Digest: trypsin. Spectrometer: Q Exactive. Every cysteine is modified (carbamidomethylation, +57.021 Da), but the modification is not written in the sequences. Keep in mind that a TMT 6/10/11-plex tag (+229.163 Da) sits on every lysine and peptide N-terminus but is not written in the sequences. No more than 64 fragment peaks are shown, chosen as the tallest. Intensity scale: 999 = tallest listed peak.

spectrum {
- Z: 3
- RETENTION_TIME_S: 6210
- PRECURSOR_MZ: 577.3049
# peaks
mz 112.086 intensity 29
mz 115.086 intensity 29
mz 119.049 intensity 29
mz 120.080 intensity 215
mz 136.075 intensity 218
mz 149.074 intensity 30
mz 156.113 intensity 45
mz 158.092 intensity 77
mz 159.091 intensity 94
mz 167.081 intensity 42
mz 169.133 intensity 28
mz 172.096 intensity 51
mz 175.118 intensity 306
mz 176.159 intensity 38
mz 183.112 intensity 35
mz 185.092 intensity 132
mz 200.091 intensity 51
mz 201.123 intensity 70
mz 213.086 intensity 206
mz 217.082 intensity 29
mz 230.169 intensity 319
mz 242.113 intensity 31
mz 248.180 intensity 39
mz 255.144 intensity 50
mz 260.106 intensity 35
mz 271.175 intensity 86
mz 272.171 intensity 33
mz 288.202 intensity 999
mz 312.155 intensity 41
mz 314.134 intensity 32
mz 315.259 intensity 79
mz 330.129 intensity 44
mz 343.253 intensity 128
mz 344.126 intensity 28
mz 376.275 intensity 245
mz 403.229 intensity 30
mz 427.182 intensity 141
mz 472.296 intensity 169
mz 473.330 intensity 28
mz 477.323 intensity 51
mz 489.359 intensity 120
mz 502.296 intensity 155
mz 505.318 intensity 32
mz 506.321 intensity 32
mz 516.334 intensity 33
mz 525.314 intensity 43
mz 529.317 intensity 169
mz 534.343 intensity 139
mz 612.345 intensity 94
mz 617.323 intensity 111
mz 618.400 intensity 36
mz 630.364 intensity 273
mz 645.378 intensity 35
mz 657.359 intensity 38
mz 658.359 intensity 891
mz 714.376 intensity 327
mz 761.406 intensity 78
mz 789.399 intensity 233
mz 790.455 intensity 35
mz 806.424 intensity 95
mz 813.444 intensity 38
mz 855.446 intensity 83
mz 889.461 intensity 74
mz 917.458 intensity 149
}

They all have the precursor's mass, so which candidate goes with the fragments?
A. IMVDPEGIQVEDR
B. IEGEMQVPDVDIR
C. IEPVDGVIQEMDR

Answer B: IEGEMQVPDVDIR. Counting the matched b and y ions gives 2 for A, 13 for B and 3 for C.

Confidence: very high
Fragment ions: 112.086 immonium R-NH3 | 158.092 y(1)-NH3 | 175.118 y(1) | 185.092 int(PD-CO) | 213.086 int(PD) | 230.169 whole tag | 260.106 int(MQ) | 271.175 y(2)-NH3 | 288.202 y(2) | 312.155 int(VPD) | 315.259 a(1) | 330.129 int(DVD) | 343.253 b(1) | 403.229 y(3) | 427.182 int(PDVD) | 472.296 b(2) | 502.296 y(4) | 529.317 b(3) | 617.323 y(5) | 630.364 a(4) | 658.359 b(4) | 714.376 y(6) | 761.406 a(5) | 789.399 b(5) | 813.444 y(7) | 889.461 a(6) | 917.458 b(6)